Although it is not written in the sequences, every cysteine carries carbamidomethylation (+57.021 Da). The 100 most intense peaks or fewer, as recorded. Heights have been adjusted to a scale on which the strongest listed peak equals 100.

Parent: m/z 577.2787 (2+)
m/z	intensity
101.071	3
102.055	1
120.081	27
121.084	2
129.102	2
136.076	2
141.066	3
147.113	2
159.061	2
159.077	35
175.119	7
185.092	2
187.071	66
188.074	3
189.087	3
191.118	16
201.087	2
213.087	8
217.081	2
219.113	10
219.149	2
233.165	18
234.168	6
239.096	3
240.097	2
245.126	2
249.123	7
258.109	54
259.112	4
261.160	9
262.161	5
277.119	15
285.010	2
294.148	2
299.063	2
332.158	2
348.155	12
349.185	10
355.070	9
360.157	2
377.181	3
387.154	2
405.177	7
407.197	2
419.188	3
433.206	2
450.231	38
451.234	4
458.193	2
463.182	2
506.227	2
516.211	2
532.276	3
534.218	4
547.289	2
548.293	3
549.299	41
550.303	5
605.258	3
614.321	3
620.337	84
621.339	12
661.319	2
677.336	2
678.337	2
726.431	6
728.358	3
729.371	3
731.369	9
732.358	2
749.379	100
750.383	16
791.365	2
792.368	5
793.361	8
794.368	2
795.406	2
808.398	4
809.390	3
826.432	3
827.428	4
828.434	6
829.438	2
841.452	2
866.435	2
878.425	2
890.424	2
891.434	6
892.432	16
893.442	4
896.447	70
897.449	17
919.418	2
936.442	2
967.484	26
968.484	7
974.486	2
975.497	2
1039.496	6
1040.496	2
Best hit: DAAFEAVTSSR (0.99)
PTMs: none | Explained intensity: 77% | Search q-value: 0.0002 | Taxon: Vibrio cholerae | Neutral mass: 1152.543 Da | Order taken from the database: D1-A2
Ions assigned: imm(E) = 102.055 | imm(F) = 120.081 | imm(F) M+1 = 121.084 | a2 = 159.077 | y1 = 175.119 | b2 = 187.071 | b2 M+1 = 188.074 | TS internal = 189.087 | AF-CO internal = 191.118 | EA internal = 201.087 | AF internal = 219.113 | y2-NH3 = 245.126 | FE-CO internal = 249.123 | b3 = 258.109 | b3 M+1 = 259.112 | FE internal = 277.119 | y3-NH3 = 332.158 | AFE internal = 348.155 | y3 = 349.185 | a4 = 377.181 | b4 = 405.177 | y4-NH3 = 433.206 | y4 = 450.231 | y4 M+1 = 451.234 | a5 = 506.227 | b5-H2O = 516.211 | y5-NH3 = 532.276 | b5 = 534.218 | y5 = 549.299 | y5 M+1 = 550.303 | b6 = 605.258 | y6 = 620.337 | y6 M+1 = 621.339 | y7-H2O = 731.369 | y7-NH3 = 732.358 | y7 = 749.379 | y7 M+1 = 750.383 | y8 = 896.447 | y8 M+1 = 897.449 | y9 = 967.484 | y9 M+1 = 968.484
Probably mixed in: IFVDEGPVM[+15.9949]K, charge 2, m/z 575.79; its peaks: y1 = 147.113 | b2 = 261.160 | y2 = 294.148 | y5 = 547.289 | b6 = 661.319 | y7 = 791.365 | y8 = 890.424

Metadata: Biological source: Vibrio cholerae O1 biovar El Tor str. N16961. Membrane fractions of Vibrio cholerae wild type, a glpG deletion mutant and an rssP insertion mutant were compared by label-free proteomics. The aim was to find proteins that need the rhomboid proteases GlpG or RssP for membrane localization. Sample details: strain: N16961; material: membrane fraction; fraction: gel band 10. Digestion of the proteins employed trypsin. Note that the instrument was Orbitrap Fusion Lumos.